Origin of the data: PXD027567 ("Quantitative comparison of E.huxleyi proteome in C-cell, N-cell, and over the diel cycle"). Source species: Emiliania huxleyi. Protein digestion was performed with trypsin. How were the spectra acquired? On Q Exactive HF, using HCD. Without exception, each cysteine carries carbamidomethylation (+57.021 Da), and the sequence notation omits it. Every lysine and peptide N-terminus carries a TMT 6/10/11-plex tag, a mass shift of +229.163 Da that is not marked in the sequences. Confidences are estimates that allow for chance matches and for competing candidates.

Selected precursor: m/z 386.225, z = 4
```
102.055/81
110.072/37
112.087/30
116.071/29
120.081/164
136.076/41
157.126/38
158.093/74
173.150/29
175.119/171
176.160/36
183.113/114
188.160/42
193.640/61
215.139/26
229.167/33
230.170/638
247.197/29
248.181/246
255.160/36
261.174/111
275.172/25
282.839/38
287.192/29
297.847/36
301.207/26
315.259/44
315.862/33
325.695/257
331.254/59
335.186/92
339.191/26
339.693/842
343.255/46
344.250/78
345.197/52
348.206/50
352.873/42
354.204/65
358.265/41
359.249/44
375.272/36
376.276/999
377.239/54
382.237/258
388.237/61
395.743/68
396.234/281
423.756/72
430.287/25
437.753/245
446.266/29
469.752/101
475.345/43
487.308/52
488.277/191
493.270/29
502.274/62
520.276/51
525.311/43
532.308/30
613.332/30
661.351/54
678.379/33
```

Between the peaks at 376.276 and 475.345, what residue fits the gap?
Delta = 99.069; match: valine (V) (residue mass 99.068).

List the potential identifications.
1. RYEIM(+15.99)EVK, 99%

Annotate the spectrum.
376.276 = y1 | 475.345 = y2 | 193.640 = b1²⁺ | 275.172 = b2²⁺ | 678.379 = b3 | 339.693 = b3²⁺ | 396.234 = b4²⁺ | 469.752 = b5²⁺ | 358.265 = y1-H2O | 359.249 = y1-NH3 | 423.756 = y5-H2O²⁺ | 488.277 = y6-H2O²⁺ | 532.308 = b2-NH3 | 661.351 = b3-NH3 | 102.055 = immonium E | 112.087 = immonium R-NH3 | 136.076 = immonium Y | 230.170 = cleaved tag

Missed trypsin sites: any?
1 left uncut: after R1.

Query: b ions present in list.
b1, b2, b3, b4 and b5.

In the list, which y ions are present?
y1 and y2.